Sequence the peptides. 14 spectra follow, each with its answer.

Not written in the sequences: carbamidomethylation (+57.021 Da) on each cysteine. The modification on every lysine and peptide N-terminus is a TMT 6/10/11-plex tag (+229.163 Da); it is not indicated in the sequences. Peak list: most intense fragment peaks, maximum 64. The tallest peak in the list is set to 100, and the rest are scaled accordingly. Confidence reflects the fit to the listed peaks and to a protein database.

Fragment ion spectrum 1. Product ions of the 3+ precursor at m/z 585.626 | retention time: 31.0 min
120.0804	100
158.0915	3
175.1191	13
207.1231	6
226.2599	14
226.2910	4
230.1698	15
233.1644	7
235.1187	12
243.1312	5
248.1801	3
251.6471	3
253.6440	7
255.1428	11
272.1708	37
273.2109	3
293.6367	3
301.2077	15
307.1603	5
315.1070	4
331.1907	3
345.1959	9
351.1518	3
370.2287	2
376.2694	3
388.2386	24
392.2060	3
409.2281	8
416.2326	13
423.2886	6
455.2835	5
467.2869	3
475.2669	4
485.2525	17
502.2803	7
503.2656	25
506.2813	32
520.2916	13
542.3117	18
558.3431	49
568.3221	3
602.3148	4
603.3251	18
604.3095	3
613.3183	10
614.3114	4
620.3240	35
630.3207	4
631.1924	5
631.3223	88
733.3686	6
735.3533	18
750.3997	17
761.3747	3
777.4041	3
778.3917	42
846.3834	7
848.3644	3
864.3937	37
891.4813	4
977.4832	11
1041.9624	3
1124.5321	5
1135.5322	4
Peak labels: y1 +R (175.1191), y2 +P (272.1708), y3 +H (409.2281), y4 +P (506.2813), y4²⁺ (253.6440), y5 +N (620.3240), y6 +D (735.3533), y7 +E (864.3937), y8 +I (977.4832), b1 +D (345.1959), b2 +A (416.2326), b3 +S (503.2656), b4 +Q (631.3223), b5 +F (778.3917), b6 +I (891.4813), b8 +ED (1135.5322), y1-NH3 (158.0915), y2-NH3 (255.1428), y3-NH3 (392.2060), y7-H2O (846.3834), b3-H2O (485.2525), b4-H2O (613.3183), a2 (388.2386), a3 (475.2669), a4 (603.3251), a5 (750.3997), int. PH-CO (207.1231), int. PH (235.1187), int. IE (243.1312), immonium F (120.0804), tag ion (230.1698)
Ranking:
- DASQFIEDNPHPR, 0.99
Monoisotopic mass: 1753.8587 Da
Matched intensity: 74%
Bond coverage: 12 of 12
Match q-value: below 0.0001
Taxon: Homo sapiens

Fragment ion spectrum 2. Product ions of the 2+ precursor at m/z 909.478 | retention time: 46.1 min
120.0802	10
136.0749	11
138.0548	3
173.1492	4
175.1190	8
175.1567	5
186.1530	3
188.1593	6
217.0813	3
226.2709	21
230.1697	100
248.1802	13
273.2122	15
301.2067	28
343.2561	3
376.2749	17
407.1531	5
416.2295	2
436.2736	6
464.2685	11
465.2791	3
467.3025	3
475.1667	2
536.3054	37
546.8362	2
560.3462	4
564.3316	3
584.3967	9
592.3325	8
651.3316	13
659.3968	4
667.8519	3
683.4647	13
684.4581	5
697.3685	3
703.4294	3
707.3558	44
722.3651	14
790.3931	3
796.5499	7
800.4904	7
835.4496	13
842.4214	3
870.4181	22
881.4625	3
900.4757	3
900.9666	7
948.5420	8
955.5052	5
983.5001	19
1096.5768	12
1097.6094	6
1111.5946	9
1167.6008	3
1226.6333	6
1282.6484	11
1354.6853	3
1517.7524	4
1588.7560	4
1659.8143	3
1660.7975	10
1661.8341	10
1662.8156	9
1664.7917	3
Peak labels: y1 +K (376.2749), y2 +C (536.3054), y3 +D (651.3316), y4 +A (722.3651), y5 +L (835.4496), y6 +I (948.5420), y7 +Y (1111.5946), y8 +D (1226.6333), y9 +Q (1354.6853), y10 +Y (1517.7524), b1 +A (301.2067), b2 +Y (464.2685), b3 +Q (592.3325), b4 +D (707.3558), b5 +Y (870.4181), b6 +I (983.5001), b7 +L (1096.5768), b9 +AD (1282.6484), a1 (273.2122), a2 (436.2736), a3 (564.3316), a5 (842.4214), a6 (955.5052), prec-H2O²⁺ (900.4757), prec-NH3²⁺ (900.9666), int. YQD (407.1531), immonium Y (136.0749), tag ion (230.1697)
Ranking:
- AYQDYILADCK, 0.99
Monoisotopic mass: 1816.9435 Da
Matched intensity: 68%
Bond coverage: 10 of 10
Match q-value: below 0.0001
Taxon: Homo sapiens

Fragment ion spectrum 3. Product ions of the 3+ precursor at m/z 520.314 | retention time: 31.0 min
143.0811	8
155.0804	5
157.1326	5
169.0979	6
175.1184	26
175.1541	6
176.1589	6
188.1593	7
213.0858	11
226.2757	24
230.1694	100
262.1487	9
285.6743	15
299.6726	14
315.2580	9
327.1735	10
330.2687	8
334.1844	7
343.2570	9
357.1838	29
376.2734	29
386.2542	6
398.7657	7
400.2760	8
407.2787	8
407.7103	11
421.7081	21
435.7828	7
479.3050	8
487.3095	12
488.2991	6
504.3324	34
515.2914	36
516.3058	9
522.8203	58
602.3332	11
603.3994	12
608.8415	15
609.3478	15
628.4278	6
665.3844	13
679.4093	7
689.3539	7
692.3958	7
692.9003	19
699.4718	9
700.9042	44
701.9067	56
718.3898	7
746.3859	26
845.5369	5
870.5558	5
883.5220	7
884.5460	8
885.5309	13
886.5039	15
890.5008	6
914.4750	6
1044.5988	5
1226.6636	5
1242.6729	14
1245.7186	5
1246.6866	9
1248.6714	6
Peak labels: y1 +R (175.1184), y5²⁺ (407.2787), y6 +G (870.5558), y6²⁺ (435.7828), y7²⁺ +S (479.3050), y8²⁺ +S (522.8203), y10²⁺ +GD (608.8415), b1 +L (343.2570), b2 +G (400.2760), b4 +DS (602.3332), b5 +S (689.3539), b6 +G (746.3859), b8 +PA (914.4750), b10²⁺ +LK (692.9003), y3-NH3 (628.4278), y4-NH3 (699.4718), y5-NH3²⁺ (398.7657), a1 (315.2580), a3 (487.3095), a6 (718.3898), tag ion (230.1694), y10²⁺+i (609.3478)
Ranking:
- LGDSSGPALKR, 0.99
Monoisotopic mass: 1557.9244 Da
Matched intensity: 40%
Bond coverage: 8 of 10
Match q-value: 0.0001
Taxon: Homo sapiens

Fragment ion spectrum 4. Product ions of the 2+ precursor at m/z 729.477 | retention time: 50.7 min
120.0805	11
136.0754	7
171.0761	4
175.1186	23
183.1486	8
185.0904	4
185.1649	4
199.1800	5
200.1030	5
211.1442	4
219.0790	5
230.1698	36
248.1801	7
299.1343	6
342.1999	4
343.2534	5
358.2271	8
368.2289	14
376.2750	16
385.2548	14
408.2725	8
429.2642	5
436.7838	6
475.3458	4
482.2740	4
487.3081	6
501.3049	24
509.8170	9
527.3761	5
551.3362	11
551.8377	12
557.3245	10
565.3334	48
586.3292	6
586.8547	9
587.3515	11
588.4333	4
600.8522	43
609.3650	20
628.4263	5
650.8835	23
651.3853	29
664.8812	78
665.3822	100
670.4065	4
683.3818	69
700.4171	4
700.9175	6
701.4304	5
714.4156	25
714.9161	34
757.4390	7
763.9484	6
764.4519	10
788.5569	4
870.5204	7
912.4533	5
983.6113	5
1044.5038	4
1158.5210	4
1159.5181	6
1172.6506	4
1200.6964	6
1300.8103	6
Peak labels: y1 +K (376.2750), y2 +V (475.3458), y3 +L (588.4333), y5 +SI (788.5569), b2 +GA (358.2271), b3 +A (429.2642), b4 +Q (557.3245), b5 +L (670.4065), b6 +S (757.4390), b7 +I (870.5204), b8 +L (983.6113), tag ion (230.1698)
Ranking:
- GAAQLSILVK, 0.90
Monoisotopic mass: 1456.9383 Da
Matched intensity: 12%
Bond coverage: 8 of 9
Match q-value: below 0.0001
Taxon: Homo sapiens

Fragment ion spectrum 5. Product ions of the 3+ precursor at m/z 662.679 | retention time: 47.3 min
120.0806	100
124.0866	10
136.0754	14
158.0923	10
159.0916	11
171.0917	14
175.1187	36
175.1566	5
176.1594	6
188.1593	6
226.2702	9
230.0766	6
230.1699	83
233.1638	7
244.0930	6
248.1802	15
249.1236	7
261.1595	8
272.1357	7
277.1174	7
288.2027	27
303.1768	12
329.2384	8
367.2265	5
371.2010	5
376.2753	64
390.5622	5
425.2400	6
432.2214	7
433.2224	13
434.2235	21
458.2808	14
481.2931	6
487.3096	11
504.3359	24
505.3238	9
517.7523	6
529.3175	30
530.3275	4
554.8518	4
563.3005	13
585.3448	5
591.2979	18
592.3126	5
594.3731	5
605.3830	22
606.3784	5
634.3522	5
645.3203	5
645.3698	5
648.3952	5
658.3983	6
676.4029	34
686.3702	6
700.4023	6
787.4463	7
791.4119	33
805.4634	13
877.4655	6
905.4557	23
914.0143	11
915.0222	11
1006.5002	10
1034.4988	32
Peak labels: y1 +K (376.2753), y2 +Q (504.3359), y3 +T (605.3830), y5 +EA (805.4634), b1 +V (329.2384), b2 +E (458.2808), b3 +A (529.3175), b5 +FD (791.4119), b6 +N (905.4557), b7 +E (1034.4988), y2-NH3 (487.3096), y5-H2O (787.4463), a6 (877.4655), a7 (1006.5002), int. DN (230.0766), int. NE (244.0930), int. EF-CO (249.1236), int. EF (277.1174), immonium F (120.0806), tag ion (230.1699)
Ranking:
- VEAFDNEFEATQK, 0.99
Monoisotopic mass: 1985.0148 Da
Matched intensity: 54%
Bond coverage: 10 of 12
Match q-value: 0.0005
Taxon: Homo sapiens

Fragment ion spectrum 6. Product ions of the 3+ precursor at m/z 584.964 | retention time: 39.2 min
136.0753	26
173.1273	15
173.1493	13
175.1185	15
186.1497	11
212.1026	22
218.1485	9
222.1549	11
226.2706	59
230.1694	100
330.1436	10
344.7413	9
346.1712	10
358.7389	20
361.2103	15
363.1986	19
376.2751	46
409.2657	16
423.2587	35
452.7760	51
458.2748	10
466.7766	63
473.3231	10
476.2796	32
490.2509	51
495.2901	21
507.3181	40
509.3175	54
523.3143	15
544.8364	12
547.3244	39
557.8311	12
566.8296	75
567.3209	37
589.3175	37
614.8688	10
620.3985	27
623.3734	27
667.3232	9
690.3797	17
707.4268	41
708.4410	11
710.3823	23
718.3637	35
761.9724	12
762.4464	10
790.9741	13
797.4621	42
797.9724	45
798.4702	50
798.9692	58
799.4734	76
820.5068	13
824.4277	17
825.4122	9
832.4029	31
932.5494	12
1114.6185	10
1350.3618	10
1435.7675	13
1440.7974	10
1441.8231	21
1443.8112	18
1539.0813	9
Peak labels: y1 +R (175.1185), y3 +TS (363.1986), y4 +L (476.2796), y5 +A (547.3244), y6 +Y (710.3823), y7 +N (824.4277), b1 +M (361.2103), b2 +E (490.2509), b3 +V (589.3175), b4 +E (718.3637), b5 +N (832.4029), y3-NH3 (346.1712), y4-H2O (458.2748), immonium Y (136.0753), tag ion (230.1694)
Ranking:
- MEVENPNYALTSR, 0.99
Monoisotopic mass: 1751.8715 Da
Matched intensity: 27%
Bond coverage: 11 of 12
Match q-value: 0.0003
Taxon: Homo sapiens

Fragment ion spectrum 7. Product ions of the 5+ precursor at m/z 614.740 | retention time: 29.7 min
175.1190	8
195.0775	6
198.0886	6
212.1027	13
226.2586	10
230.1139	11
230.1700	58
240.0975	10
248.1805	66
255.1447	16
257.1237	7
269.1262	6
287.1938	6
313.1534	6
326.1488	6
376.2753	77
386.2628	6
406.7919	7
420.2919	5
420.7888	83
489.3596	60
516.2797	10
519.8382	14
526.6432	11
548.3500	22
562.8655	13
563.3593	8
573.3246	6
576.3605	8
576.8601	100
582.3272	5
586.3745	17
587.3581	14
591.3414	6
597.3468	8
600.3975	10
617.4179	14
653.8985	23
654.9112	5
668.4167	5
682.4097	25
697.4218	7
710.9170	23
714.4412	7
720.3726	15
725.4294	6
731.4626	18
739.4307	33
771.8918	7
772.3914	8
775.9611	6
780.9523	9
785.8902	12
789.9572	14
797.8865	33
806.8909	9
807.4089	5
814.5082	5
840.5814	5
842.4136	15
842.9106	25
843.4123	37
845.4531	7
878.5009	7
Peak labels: y1 +K (376.2753), y2 +L (489.3596), y3 +Q (617.4179), y4 +N (731.4626), y5 +M[Oxidation] (878.5009), b1 +G (287.1938), b4²⁺ +PVK (420.7888), b6²⁺ +PT (519.8382), b7²⁺ +G (548.3500), b8²⁺ +G (576.8601), b10²⁺ +PG (653.8985), b11²⁺ +G (682.4097), b12²⁺ +G (710.9170), b13²⁺ +G (739.4307), b14²⁺ +T (789.9572), y3-NH3 (600.3975), y4-NH3 (714.4412), b14-H2O²⁺ (780.9523), int. GGP (212.1027), int. TQ (230.1139), int. QQ (257.1237), int. GGPG (269.1262), int. PTGG (313.1534), int. PGGGG (326.1488), tag ion (230.1700)
Ranking:
- GPVKPTGGPGGGGTQTQQQM[Oxidation]NQLK, 0.99
Monoisotopic mass: 3068.6646 Da
Matched intensity: 59%
Bond coverage: 15 of 23
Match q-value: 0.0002
Taxon: Homo sapiens

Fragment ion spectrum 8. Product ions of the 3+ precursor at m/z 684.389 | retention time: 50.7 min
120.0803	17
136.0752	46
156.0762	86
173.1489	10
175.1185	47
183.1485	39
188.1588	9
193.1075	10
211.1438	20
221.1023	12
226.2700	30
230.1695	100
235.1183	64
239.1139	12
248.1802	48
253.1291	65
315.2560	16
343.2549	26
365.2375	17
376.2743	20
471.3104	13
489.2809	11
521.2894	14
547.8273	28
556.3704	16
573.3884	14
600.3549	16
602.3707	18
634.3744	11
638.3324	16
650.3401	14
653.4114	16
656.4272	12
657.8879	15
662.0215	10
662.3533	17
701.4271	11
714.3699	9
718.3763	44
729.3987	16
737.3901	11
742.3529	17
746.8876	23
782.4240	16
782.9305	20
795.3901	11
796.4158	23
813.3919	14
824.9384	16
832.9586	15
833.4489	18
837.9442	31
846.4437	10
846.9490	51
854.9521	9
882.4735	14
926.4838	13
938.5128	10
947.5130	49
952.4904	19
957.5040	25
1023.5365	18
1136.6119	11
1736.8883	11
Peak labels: y1 +R (175.1185), y6 (737.3901), y7²⁺ +K (547.8273), y12²⁺ (854.9521), b1 +L (343.2549), b2 +Q (471.3104), b3 +E (600.3549), b4 +E (729.3987), b6 +LD (957.5040), b7²⁺ +K (657.8879), b9²⁺ +YS (782.9305), b10²⁺ +Q (846.9490), b11²⁺ +A (882.4735), y12-NH3²⁺ (846.4437), b10-H2O²⁺ (837.9442), a1 (315.2560), immonium Y (136.0752), tag ion (230.1695)
Ranking:
- LQEELDKYSQALR, 0.99
Monoisotopic mass: 2050.1464 Da
Matched intensity: 34%
Bond coverage: 10 of 12
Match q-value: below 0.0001
Taxon: Homo sapiens

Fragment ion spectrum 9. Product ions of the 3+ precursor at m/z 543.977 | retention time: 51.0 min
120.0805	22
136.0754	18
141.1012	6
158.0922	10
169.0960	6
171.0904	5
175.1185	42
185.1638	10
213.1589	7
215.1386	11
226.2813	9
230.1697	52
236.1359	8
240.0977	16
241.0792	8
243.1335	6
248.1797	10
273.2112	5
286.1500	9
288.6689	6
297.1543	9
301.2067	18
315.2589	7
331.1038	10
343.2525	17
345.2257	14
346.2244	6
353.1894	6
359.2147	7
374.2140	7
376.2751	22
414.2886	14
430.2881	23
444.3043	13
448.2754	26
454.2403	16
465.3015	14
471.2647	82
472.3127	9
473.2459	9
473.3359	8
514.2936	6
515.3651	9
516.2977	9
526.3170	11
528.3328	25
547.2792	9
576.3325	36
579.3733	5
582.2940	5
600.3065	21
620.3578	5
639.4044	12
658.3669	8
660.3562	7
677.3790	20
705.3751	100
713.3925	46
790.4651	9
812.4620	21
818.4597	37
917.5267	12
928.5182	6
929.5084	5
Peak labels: y1 +R (175.1185), y3 +AQ (374.2140), y4 +P (471.2647), y4²⁺ (236.1359), y5 +E (600.3065), y6 +L (713.3925), y7 +V (812.4620), b1 +A (301.2067), b2 +F (448.2754), b3 +Q (576.3325), b4 +E (705.3751), b5 +L (818.4597), b6 +V (917.5267), y1-NH3 (158.0922), y2-NH3 (286.1500), y4-NH3 (454.2403), y5-H2O (582.2940), a1 (273.2112), a4 (677.3790), a5 (790.4651), int. PA-CO (141.1012), int. PA (169.0960), int. LV-CO (185.1638), int. LV (213.1589), int. EL-CO (215.1386), int. EL (243.1335), int. PAQ (297.1543), immonium F (120.0805), tag ion (230.1697)
Ranking:
- AFQELVLEPAQR, 0.99
Monoisotopic mass: 1628.9089 Da
Matched intensity: 64%
Bond coverage: 10 of 11
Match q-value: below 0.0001
Taxon: Homo sapiens

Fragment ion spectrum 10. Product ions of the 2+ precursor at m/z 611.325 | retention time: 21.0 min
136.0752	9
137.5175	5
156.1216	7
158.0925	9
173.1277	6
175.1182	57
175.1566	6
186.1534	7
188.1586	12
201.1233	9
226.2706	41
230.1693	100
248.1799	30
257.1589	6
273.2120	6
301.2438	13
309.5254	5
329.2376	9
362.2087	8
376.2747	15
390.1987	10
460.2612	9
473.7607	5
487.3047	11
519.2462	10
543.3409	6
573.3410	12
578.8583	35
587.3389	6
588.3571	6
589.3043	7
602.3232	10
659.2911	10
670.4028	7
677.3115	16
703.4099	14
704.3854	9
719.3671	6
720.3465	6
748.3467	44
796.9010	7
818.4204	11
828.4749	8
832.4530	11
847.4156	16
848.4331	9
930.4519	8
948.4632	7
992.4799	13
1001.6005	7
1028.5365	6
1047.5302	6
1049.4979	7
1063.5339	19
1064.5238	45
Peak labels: y1 +R (175.1182), y7 (703.4099), y8 +E (832.4530), b1 +C (390.1987), b2 +E (519.2462), b4 +AS (677.3115), b5 +A (748.3467), b6 +V (847.4156), b7 +T (948.4632), b8 +V (1047.5302), y1-NH3 (158.0925), y2-NH3 (257.1589), b7-H2O (930.4519), a1 (362.2087), prec-H2O²⁺ (602.3232), tag ion (230.1693)
Ranking:
- CEASAVTVR, 0.99
Monoisotopic mass: 1220.6386 Da
Matched intensity: 42%
Bond coverage: 7 of 8
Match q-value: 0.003
Taxon: Homo sapiens

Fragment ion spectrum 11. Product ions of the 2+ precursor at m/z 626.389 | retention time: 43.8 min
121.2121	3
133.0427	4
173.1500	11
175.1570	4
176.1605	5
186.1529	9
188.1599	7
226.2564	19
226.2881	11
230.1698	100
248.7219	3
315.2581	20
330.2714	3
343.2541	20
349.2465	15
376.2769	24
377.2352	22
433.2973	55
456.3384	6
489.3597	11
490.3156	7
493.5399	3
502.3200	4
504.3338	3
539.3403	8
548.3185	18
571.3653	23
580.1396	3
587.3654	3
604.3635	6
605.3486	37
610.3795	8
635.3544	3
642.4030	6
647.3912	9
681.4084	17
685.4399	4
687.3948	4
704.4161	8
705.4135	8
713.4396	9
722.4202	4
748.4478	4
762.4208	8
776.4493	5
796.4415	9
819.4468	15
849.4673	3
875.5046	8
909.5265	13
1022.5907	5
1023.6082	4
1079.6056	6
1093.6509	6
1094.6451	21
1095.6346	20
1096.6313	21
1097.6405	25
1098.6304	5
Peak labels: y1 +K (376.2769), y2 +Y (539.3403), y3 +A (610.3795), y4 +A (681.4084), y5 +D (796.4415), y6 +L (909.5265), b1 +L (343.2541), b2 +L (456.3384), b3 +D (571.3653), b4 +A (642.4030), b5 +A (713.4396), a1 (315.2581), tag ion (230.1698)
Ranking:
- LLDAAYK, 0.99
Monoisotopic mass: 1250.7640 Da
Matched intensity: 36%
Bond coverage: 6 of 6
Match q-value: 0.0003
Taxon: Homo sapiens

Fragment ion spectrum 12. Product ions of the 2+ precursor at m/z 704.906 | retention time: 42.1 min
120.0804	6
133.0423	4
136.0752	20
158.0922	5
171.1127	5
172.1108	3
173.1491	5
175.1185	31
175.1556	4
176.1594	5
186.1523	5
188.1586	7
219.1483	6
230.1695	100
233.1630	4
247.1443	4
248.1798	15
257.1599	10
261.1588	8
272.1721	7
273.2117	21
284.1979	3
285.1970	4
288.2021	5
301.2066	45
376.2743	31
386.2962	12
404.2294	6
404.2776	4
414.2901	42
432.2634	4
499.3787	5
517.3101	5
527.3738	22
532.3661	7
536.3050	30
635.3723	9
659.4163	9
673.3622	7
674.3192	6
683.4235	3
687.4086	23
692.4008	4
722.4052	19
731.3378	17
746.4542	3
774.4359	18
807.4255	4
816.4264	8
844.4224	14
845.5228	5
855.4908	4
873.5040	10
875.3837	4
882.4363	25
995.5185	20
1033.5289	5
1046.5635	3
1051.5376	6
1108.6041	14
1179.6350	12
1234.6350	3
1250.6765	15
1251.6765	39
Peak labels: y1 +K (376.2743), y2 +C (536.3050), y3 +V (635.3723), y4 +S (722.4052), y5 +C (882.4363), y6 +L (995.5185), y7 +L (1108.6041), b1 +A (301.2066), b2 +L (414.2901), b3 +L (527.3738), b4 +C (687.4086), b5 +S (774.4359), b6 +V (873.5040), b7 +C (1033.5289), b6-H2O (855.4908), a1 (273.2117), a2 (386.2962), a3 (499.3787), immonium C(cam) (133.0423), tag ion (230.1695)
Ranking:
- ALLCSVCK, 0.99
Monoisotopic mass: 1407.7984 Da
Matched intensity: 57%
Bond coverage: 7 of 7
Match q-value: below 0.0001
Taxon: Homo sapiens

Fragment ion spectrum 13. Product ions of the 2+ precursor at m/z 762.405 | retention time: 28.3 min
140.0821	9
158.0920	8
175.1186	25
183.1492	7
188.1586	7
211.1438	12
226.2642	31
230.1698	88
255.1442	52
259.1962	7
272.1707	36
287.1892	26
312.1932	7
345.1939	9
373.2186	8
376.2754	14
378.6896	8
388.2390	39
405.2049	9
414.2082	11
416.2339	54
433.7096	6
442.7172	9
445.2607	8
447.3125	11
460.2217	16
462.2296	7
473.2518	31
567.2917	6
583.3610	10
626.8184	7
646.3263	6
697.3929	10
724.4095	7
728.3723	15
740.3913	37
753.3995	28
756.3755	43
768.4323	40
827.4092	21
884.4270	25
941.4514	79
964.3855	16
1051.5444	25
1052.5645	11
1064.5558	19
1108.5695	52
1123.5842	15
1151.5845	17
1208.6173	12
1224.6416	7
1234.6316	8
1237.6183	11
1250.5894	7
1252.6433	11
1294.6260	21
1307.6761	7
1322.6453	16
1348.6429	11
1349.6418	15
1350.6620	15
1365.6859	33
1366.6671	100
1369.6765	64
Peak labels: y1 +R (175.1186), y2 +P (272.1707), y3 +T (373.2186), y5 +PL (583.3610), y7 +GG (697.3929), y8 +A (768.4323), y11 +PGE (1051.5444), y12 +G (1108.5695), y13 +E (1237.6183), b1 +G (287.1892), b2 +E (416.2339), b3 +G (473.2518), b6 +PGE (756.3755), b7 +A (827.4092), b8 +G (884.4270), b9 +G (941.4514), b11 +PL (1151.5845), b12 +T (1252.6433), y1-NH3 (158.0920), y2-NH3 (255.1442), b12-H2O (1234.6316), a1 (259.1962), a2 (388.2390), a3 (445.2607), a6 (728.3723), a11 (1123.5842), a12 (1224.6416), prec-H2O²⁺ (753.3995), int. PL-CO (183.1492), int. PL (211.1438), int. PLT (312.1932), tag ion (230.1698)
Ranking:
- GEGPGEAGGPLTPR, 0.99
Monoisotopic mass: 1522.7943 Da
Matched intensity: 60%
Bond coverage: 10 of 13
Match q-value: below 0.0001
Taxon: Homo sapiens

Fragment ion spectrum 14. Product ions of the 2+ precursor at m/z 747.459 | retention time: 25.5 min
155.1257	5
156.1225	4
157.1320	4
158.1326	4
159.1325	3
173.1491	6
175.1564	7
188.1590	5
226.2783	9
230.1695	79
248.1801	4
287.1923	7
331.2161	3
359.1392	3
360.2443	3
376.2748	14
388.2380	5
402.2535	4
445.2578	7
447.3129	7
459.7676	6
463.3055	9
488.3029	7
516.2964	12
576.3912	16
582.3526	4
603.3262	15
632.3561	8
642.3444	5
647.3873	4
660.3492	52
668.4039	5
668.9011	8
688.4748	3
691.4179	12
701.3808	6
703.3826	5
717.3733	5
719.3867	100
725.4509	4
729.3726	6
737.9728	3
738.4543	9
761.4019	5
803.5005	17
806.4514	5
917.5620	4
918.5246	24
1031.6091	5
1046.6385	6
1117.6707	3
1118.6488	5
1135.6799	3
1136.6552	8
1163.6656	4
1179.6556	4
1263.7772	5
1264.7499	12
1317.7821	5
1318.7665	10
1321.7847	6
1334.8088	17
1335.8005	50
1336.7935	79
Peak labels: y1 +K (376.2748), y2 +S (463.3055), y3 +I (576.3912), y4 +D (691.4179), y5 +D (806.4514), y6²⁺ +K (582.3526), b1 +T (331.2161), b2 +K (688.4748), b3 +D (803.5005), b4 +D (918.5246), b4²⁺ (459.7676), b5 +I (1031.6091), b6 +S (1118.6488), prec-H2O²⁺ (738.4543), tag ion (230.1695)
Ranking:
- TKDDISK, 0.99
Monoisotopic mass: 1492.9069 Da
Matched intensity: 28%
Bond coverage: 6 of 6
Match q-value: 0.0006
Taxon: Homo sapiens

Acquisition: Organism(s): Homo sapiens. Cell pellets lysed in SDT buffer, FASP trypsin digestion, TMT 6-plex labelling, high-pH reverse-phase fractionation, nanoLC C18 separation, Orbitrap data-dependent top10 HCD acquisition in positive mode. Sample details: strain: SaOS-2; material: osteosarcoma cells; tmt mix: MST4 overexpression and empty vector control, three replicates each. Peptides were produced with trypsin as the protease. Fragment spectra were generated by HCD and measured on Orbitrap Fusion.